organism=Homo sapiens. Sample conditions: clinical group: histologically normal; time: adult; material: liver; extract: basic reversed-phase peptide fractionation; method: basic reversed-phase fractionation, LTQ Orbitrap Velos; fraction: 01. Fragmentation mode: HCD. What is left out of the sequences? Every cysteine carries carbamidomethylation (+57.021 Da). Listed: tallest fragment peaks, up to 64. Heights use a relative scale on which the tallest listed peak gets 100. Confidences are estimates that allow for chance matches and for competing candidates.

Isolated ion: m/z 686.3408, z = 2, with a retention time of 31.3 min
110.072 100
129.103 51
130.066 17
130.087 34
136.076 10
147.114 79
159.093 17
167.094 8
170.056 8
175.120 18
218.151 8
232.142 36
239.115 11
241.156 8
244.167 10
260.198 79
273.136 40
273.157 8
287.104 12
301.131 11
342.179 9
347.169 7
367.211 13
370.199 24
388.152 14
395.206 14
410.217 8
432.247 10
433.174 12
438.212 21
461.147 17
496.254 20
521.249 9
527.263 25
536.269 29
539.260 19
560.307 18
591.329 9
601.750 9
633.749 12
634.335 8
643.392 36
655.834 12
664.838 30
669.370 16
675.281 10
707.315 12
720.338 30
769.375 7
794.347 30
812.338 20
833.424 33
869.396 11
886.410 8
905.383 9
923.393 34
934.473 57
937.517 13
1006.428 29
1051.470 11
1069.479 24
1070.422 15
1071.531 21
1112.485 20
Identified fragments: 147.114 (y1 +K), 260.198 (y2 +I), 432.247 (y4 +GD), 560.307 (y6 +GA), 720.338 (y7 +C), 833.424 (y8 +L), 934.473 (y9 +T), 1071.531 (y10 +H), 536.269 (y10^2+), 438.212 (b4), 539.260 (b5 +T), 869.396 (b8 +LCG), 1112.485 (b11 +AGD), 129.103 (y1-18), 130.087 (y1-17), 527.263 (y10-18^2+), 170.056 (b2-18), 521.249 (b5-18), 634.335 (b6-18), 273.157 (a3), 410.217 (a4), 239.115 (int(HT)), 110.072 (immonium H)
Sequence: [+43.0058]-SGLHTLCGAGDIK
Estimated confidence: very high, 99%
Next best: none
Mods: carbamylation on the N-terminus
Formula: C56H94N18O20S
Intensity explained: 51%
Bonds covered: 9 of 12
Source protein: Homogentisate 1,2-dioxygenase (HGD, Q93099)
Residues the ladder does not order: S1-L3, G10-D11